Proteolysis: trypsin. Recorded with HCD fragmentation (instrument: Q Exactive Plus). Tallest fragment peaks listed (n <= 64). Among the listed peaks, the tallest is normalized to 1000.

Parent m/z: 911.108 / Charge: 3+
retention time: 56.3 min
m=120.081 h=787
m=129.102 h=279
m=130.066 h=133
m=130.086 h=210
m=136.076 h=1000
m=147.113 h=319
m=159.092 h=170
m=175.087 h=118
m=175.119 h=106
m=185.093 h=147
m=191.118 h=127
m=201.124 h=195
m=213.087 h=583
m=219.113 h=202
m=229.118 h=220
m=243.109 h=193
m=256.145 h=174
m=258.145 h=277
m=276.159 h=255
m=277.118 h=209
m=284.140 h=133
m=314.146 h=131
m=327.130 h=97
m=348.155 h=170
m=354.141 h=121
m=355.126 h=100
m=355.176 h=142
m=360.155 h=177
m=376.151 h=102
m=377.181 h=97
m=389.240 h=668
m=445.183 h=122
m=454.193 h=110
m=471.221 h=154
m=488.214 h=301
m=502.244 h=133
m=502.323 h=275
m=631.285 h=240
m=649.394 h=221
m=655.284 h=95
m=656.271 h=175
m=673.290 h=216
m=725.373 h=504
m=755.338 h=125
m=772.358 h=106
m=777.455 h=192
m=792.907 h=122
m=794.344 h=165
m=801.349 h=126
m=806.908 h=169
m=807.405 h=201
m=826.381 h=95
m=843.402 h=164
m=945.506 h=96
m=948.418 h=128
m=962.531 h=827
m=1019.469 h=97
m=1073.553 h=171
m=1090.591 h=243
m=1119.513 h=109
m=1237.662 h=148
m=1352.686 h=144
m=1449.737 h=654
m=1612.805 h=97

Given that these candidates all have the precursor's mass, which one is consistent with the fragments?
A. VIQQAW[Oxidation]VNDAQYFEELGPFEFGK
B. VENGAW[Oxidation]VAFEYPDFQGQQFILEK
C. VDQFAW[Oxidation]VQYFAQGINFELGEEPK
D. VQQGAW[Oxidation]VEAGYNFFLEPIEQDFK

B, i.e. VENGAW[Oxidation]VAFEYPDFQGQQFILEK. Count the b and y ions that match: 1 for A, 20 for B, 2 for C and 1 for D.

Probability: 90%
Peak labels: Imm-F at 120.081, y1-H2O at 129.102, y2-NH3^2 at 130.066, y1-NH3 at 130.086, Imm-Y at 136.076, y1 at 147.113, Imm-W at 159.092, PD-CO internal at 185.093, AF-CO internal at 191.118, a2 at 201.124, PD internal at 213.087, AF internal at 219.113, b2 at 229.118, NGA internal at 243.109, y2-H2O at 258.145, y2 at 276.159, FE internal at 277.118, QGQ internal at 314.146, AFE internal at 348.155, PDF internal at 360.155, YPD internal at 376.151, y3 at 389.240, NGAW[Oxidation] internal at 445.183, b5-NH3 at 454.193, b5 at 471.221, PDFQ internal at 488.214, y4 at 502.323, y5 at 649.394, b6-H2O at 655.284, b6-NH3 at 656.271, b6 at 673.290, y12^2 at 725.373, b7-NH3 at 755.338, b7 at 772.358, y6 at 777.455, y13^2 at 806.908, y13^2 13C at 807.405, b8-NH3 at 826.381, b8 at 843.402, y8-NH3 at 945.506, y8 at 962.531, y9-NH3 at 1073.553, y9 at 1090.591, b10 at 1119.513, y10 at 1237.662, y11 at 1352.686, y12 at 1449.737, y13 at 1612.805